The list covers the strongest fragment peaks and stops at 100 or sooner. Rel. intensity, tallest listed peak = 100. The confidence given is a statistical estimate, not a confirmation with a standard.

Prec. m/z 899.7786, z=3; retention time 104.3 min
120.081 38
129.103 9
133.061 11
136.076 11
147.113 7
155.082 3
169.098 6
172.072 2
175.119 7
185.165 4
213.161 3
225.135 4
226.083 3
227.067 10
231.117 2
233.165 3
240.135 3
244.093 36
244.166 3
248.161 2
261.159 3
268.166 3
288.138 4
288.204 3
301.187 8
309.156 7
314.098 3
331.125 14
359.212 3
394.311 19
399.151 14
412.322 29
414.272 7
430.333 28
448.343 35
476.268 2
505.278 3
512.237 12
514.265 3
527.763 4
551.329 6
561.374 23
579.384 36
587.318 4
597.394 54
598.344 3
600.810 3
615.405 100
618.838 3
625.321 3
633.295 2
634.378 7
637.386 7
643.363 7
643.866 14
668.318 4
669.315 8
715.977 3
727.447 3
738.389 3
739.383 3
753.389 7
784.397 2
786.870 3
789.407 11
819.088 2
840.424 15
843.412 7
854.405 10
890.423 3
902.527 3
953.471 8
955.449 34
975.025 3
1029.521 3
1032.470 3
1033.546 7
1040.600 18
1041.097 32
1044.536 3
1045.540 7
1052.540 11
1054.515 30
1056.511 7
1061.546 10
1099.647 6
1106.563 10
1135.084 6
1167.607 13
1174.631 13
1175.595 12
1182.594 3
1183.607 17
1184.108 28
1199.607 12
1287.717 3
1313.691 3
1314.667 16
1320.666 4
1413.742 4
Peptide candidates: {"DQSPGPGPVYADVVFLVDSSDHLGPK at M+1": "strong"}
From protein: Collagen alpha-5(VI) chain (COL6A5, A8TX70); Position in protein: 19-44; Species: Homo sapiens; Residues the ladder does not order: D1-Q2, P6-G7, P8-V13, S20-D21
Marked peaks: y1 (147.11) | y2 (244.17) | y3 (301.19) | y4 (414.27) | y5 (551.33) | y7 (753.39) | y8 (840.42) | y9 (955.45) | y10 (1054.52) | y10++ (527.76) | y11 (1167.61) | y12 (1314.67) | y13 (1413.74) | y19++ (1029.52) | y21++ (1106.56) | y22++ (1135.08) | y23++ (1183.61) | y23+++ (789.41) | b2 (244.09) | b3 (331.13) | y1-H2O (129.10) | b2-H2O (226.08) | b2-NH3 (227.07) | b3-NH3 (314.10) | internal-LGP (268.17) | internal-PGPG (309.16) | internal-PGPGPV (505.28) | internal-PGPVY (514.27) | imm. F (120.08) | imm. Y (136.08) | y23++ M+1 (1184.11)

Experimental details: The sample derives from Homo sapiens. These are HCD spectra.